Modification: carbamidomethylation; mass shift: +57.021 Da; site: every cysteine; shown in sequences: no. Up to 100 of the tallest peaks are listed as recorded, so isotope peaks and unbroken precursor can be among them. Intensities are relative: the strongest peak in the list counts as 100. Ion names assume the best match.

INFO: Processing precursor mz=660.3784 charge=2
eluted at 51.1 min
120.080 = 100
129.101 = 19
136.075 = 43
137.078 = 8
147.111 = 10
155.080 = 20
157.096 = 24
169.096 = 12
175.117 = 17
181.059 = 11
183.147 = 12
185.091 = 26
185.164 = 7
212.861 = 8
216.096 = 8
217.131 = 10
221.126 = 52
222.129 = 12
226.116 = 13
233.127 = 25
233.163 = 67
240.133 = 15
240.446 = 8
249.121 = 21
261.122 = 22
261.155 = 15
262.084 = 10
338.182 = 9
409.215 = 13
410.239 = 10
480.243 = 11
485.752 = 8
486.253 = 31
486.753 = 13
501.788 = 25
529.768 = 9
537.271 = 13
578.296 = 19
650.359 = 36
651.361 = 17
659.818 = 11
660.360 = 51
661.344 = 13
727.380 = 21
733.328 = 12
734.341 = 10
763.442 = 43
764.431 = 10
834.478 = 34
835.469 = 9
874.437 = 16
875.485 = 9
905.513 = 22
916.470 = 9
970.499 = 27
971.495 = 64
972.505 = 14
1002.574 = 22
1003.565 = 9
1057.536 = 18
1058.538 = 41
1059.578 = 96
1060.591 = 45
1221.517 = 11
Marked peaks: y1 = 175.117, y2 = 338.182, y3 = 409.215, y4 = 537.271, y5 = 650.359, y6 = 763.442, y7 = 834.478, y8 = 905.513, y9 = 1002.574, y9(2+) = 501.788, y10 = 1059.578, b2 = 261.155, a2 = 233.163, GP internal = 155.080, PA internal = 169.096, GPA internal = 226.116, PAA internal = 240.133, immonium F = 120.080, immonium Y = 136.075, immonium Y M+1 = 137.078, y5 M+1 = 651.361
Peptide call: FLGPAALLQAYR [99%]
Mods: none; Elemental formula: C63H98N16O15; Neutral mass: 1318.742 Da; Stretches of unproven order: F1-L2

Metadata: enzyme=trypsin. For these measurements the instrument was Orbitrap Exploris 480 and fragmentation was done by HCD.